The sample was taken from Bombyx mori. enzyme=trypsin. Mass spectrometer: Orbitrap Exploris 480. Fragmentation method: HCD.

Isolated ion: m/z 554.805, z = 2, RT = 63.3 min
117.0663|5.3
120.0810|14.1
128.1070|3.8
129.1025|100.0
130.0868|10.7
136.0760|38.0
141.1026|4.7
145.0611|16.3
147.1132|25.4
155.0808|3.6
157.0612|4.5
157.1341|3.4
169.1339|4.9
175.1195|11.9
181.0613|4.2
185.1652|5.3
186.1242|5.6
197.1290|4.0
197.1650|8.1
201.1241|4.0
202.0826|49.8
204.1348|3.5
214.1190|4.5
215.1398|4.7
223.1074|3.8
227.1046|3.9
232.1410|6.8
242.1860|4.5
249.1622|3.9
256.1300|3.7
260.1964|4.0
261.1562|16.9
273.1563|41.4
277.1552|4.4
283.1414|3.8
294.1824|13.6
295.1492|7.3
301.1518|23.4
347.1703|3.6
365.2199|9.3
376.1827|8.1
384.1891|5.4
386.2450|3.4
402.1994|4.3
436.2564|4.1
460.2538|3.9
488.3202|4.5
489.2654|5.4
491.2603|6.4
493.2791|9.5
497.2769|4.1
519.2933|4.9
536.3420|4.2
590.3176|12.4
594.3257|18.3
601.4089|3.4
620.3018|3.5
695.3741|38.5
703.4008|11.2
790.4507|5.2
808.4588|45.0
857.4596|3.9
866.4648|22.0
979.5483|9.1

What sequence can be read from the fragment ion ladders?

The precursor sits at m/z 554.805 with charge 2+, so the neutral mass is 1107.595 Da.

y ions, from the C-terminus, starting at water plus a proton (19.018):
y1 147.1132: +128.0954 = K
y2 294.1824: +147.0692 = F
y3 365.2199: +71.0375 = A
y4 436.2564: +71.0365 = A
y5 493.2791: +57.0227 = G
y6 594.3257: +101.0466 = T
y7 695.3741: +101.0484 = T
y8 808.4588: +113.0847 = L/I
MH+ exceeds the last y ion by 300.14, corresponding to residues left unassigned

b ions in order from the N-terminus, measured from a proton (1.007):
b2 145.0611: +144.0538 = a mass that would fit G + S
b3 202.0826: +57.0215 = G
b4 301.1518: +99.0692 = V

Combined: [144.0538 Da]GVLTTGAAFK. These steps give only the mass of each gap. Mass does not tell L from I, so L stands for either.

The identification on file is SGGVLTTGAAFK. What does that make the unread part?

144.0538 Da is SG, whose residues add up to 144.053.
Total: 1107.592 Da calculated, 1107.595 Da from the precursor.

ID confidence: 99%
Assigned peaks: 147.1132 [y1], 294.1824 [y2], 365.2199 [y3], 436.2564 [y4], 493.2791 [y5], 594.3257 [y6], 695.3741 [y7], 808.4588 [y8], 145.0611 [b2], 202.0826 [b3], 301.1518 [b4], 129.1025 [y1-H2O], 130.0868 [y1-NH3], 277.1552 [y2-NH3], 790.4507 [y8-H2O], 283.1414 [b4-H2O], 497.2769 [b6-H2O], 117.0663 [a2], 273.1563 [a4], 197.1290 [internal LT-H2O], 214.1190 [internal GGV], 215.1398 [internal LT], 347.1703 [internal GAAF], 120.0810 [imm(F)]